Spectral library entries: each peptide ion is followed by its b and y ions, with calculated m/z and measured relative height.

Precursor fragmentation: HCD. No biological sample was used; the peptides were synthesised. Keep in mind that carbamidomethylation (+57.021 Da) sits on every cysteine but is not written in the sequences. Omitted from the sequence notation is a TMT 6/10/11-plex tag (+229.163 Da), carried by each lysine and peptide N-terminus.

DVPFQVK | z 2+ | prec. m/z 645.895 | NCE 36
345.197 <84> b1
376.276 <33> y1
424.266 <3> y5(2+)
444.266 <61> b2
473.800 <1> y6(2+)
475.344 <20> y2
541.318 <5> b3
603.403 <17> y3
688.387 <8> b4
750.471 <13> y4
816.445 <17> b5
847.524 <100> y5
915.514 <12> b6
946.592 <20> y6

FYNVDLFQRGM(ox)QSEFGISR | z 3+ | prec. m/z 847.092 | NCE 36
175.119 <31> y1
262.151 <8> y2
375.235 <3> y3
377.239 <23> b1
432.257 <6> y4
540.302 <13> b2
579.325 <29> y5
654.345 <22> b3
706.880 <12> b9(2+)
708.367 <8> y6
735.391 <3> b10(2+)
753.413 <12> b4
795.400 <17> y7
808.908 <1> b11(2+)
836.417 <21> y14(2+)
868.440 <100> b5
872.938 <1> b12(2+)
893.931 <3> y15(2+)
916.454 <3> b13(2+)
923.458 <13> y8
980.975 <5> b14(2+)
981.524 <29> b6
1000.486 <3> y17(2+)
1054.509 <3> b15(2+)
1070.494 <1> y9
1082.018 <4> y18(2+)
1083.020 <9> b16(2+)
1127.515 <5> y10
1128.593 <13> b7
1139.562 <1> b17(2+)
1183.078 <4> b18(2+)
1256.651 <5> b8

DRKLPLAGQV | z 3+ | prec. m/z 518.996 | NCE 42
118.086 <55> y1
246.145 <9> y2
251.153 <9> b2(2+)
303.166 <5> y3
345.197 <36> b1
429.782 <25> b3(2+)
501.298 <14> b2
527.845 <2> y8(2+)
534.850 <55> b5(2+)
584.340 <7> y6
591.392 <100> b6(2+)
605.895 <14> y9(2+)
626.911 <82> b7(2+)
655.421 <98> b8(2+)
719.451 <20> b9(2+)
1068.693 <5> b5
1309.836 <2> b8

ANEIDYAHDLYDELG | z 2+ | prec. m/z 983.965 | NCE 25
301.207 <1> b1
544.293 <2> b3
572.285 <7> b8(2+)
596.256 <1> y5
629.799 <42> b9(2+)
657.377 <4> b4
686.341 <44> b10(2+)
709.340 <2> y6
767.872 <27> b11(2+)
772.404 <14> b5
825.386 <57> b12(2+)
889.907 <100> b13(2+)
935.467 <7> b6
946.449 <55> b14(2+)
961.426 <6> y8
1006.504 <13> b7
1032.463 <2> y9
1143.563 <6> b8
1195.527 <3> y10
1258.590 <4> b9
1310.554 <1> y11
1371.674 <2> b10

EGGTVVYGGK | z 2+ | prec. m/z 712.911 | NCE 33
359.213 <43> b1
376.276 <19> y1
416.234 <12> b2
433.297 <23> y2
473.256 <23> b3
490.319 <71> y3
574.303 <60> b4
653.382 <100> y4
673.372 <79> b5
752.450 <69> y5
772.440 <67> b6
851.519 <23> y6
935.504 <38> b7
992.525 <22> b8
1009.588 <10> y8
1049.547 <8> b9
1066.609 <64> y9

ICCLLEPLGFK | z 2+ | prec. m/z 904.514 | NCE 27
343.254 <46> b1
376.276 <36> y1
503.285 <15> b2
523.344 <12> y2
580.366 <31> y3
663.316 <9> b3
693.450 <4> y4
733.391 <2> y10(2+)
776.400 <20> b4
790.502 <100> y5
889.484 <25> b5
919.545 <21> y6
1018.526 <59> b6
1032.629 <11> y7
1115.579 <2> b7
1145.713 <4> y8
1228.663 <6> b8
1285.685 <3> b9
1305.744 <4> y9
1465.774 <7> y10

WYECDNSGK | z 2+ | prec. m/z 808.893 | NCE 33
376.276 <48> y1
416.250 <93> b1
433.297 <33> y2
520.329 <31> y3
579.313 <37> b2
634.372 <100> y4
708.355 <48> b3
749.399 <21> y5
868.386 <11> b4
909.430 <45> y6
983.413 <60> b5
1038.472 <31> y7
1097.456 <14> b6
1184.488 <12> b7
1201.536 <56> y8
1241.509 <6> b8